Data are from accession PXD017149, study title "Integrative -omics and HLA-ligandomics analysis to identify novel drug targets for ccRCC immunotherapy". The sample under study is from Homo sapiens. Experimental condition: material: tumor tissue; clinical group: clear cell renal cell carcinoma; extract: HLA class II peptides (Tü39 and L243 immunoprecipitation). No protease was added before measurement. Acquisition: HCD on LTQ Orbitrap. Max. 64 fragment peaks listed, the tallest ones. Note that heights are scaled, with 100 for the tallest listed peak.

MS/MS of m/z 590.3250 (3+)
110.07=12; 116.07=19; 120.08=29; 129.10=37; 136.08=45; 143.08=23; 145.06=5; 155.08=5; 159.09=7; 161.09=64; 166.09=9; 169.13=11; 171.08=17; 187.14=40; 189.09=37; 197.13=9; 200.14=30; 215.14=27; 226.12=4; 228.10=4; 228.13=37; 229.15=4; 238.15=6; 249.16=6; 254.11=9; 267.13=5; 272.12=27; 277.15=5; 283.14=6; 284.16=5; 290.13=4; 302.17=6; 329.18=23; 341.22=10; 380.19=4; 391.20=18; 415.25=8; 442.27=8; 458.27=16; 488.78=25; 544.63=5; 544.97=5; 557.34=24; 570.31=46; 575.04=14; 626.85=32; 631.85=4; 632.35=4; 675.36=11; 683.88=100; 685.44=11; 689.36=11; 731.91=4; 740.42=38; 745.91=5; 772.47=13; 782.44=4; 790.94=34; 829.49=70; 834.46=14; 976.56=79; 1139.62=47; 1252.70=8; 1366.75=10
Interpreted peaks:
215.14: y(2) +PV
302.17: y(3) +S
458.27: y(4) +R
557.34: y(5) +V
685.44: y(6) +K
772.47: y(7) +S
829.49: y(8) +G
415.25: y(8)++
976.56: y(9) +F
488.78: y(9)++
1139.62: y(10) +Y
570.31: y(10)++
1252.70: y(11) +L
626.85: y(11)++
1366.75: y(12) +N
683.88: y(12)++
740.42: y(13)++ +I
790.94: y(14)++ +T
834.46: y(15)++ +S
189.09: b(2) +TS
290.13: b(3) +T
197.13: y(2)-H2O
284.16: y(3)-H2O
675.36: y(12)-NH3++
731.91: y(13)-NH3++
782.44: y(14)-NH3++
171.08: b(2)-H2O
272.12: b(3)-H2O
161.09: a(2)
145.06: GS internal
200.14: IN-CO internal
228.13: IN internal
249.16: LY-CO internal
277.15: LY internal
329.18: TIN internal
341.22: INL internal
391.20: NLY internal
442.27: TINL internal
120.08: immonium F
136.08: immonium Y
Best hit: TSTINLYFGSKVRSPV - confident
Theoretical neutral mass: 1767.9519 Da
Error: +0.7 ppm
Matched intensity: 80%
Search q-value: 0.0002
Order not shown by the fragments: P15-V16